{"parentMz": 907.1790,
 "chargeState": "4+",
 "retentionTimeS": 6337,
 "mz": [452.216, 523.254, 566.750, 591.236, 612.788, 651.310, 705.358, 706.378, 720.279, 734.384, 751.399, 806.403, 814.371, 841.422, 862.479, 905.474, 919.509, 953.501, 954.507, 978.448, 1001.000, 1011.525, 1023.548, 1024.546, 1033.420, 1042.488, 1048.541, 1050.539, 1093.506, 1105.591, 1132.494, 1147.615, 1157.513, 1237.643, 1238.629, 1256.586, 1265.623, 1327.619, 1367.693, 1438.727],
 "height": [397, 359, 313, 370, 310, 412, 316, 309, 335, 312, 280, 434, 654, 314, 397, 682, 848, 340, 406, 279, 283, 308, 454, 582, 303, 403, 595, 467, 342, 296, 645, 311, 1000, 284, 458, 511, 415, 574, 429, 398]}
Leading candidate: HTEPGVLSM[Oxidation]ANAGANTNGSQFFLC[Carbamidomethyl]TVVTSWLDGK
Estimated confidence: uncertain, 60%
Observed mass: 3624.687 Da
Marked peaks:
m/z 612.788: b12²⁺
m/z 705.358: y6
m/z 734.384: b7
m/z 806.403: y7
m/z 905.474: y8
m/z 1105.591: y10
m/z 1265.623: y11
Likely also present: DSM[Oxidation]QLEAQNVFLAVDDLYQASM[Oxidation]AK/3 at m/z 907.09, with y4 452.216, y5 523.254, y6 651.310, b9 1033.420, y9 1042.488, b10 1132.494, y10 1157.513, y11 1256.586, y12 1327.619

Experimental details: Source species: Ectocarpus siliculosus. Sample details: strain: Ec32; material: histones from isolated nuclei; extract: acid-extracted histones, SDS-PAGE gel band, protease digest. The peptides result from digestion with trypsin. For these measurements the instrument was Q Exactive HF-X and fragmentation was done by HCD.